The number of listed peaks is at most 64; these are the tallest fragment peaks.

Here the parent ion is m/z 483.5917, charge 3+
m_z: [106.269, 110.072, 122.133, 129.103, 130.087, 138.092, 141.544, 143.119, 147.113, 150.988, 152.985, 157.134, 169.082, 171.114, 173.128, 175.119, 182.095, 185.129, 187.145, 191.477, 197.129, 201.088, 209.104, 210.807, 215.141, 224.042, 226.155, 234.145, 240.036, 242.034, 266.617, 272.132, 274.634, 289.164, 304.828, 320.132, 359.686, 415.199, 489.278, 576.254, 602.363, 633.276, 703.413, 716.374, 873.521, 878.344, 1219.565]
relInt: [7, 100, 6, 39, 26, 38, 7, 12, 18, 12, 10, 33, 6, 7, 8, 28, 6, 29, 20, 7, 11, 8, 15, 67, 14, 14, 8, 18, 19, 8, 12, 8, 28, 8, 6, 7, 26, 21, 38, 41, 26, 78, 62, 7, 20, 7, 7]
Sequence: HAETHGITITVNR (confidence 99%)
Modifications: none; Chemical formula: C61H101N21O20; Calculated mass: 1447.7532 Da; Matched intensity: 52%; Backbone bonds with an ion: 8 of 12; Protein: Glutamate-1-semialdehyde 2,1-aminomutase 2 (gsaB, P71084); Species: Bacillus subtilis; Observed mass: 1447.753 Da; Order not shown by the fragments: H1-A2, E3-H5, T10-V11
Peaks accounted for: 110.072 = imm. H, 633.276 = b6+, 703.413 = y6+, 576.254 = b5+, 489.278 = y4+, 175.119 = y1+, 602.363 = y5+, 415.199 = b8-H2O++, 187.145 = internal-IT-CO, 873.521 = y8+, 209.104 = b2+, 215.141 = internal-IT, 143.119 = internal-GI-CO, 197.129 = internal-IT-H2O, 201.088 = internal-AE, 272.132 = y2-NH3+, 289.164 = y2+, 320.132 = b3-H2O+, 171.114 = internal-GI

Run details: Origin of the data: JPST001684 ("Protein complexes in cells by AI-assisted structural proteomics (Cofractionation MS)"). The analysed material came from Bacillus subtilis subsp. subtilis str. 168. Recorded for this sample: strain: 168. Digest: trypsin. Measurements were performed with Q Exactive as the instrument.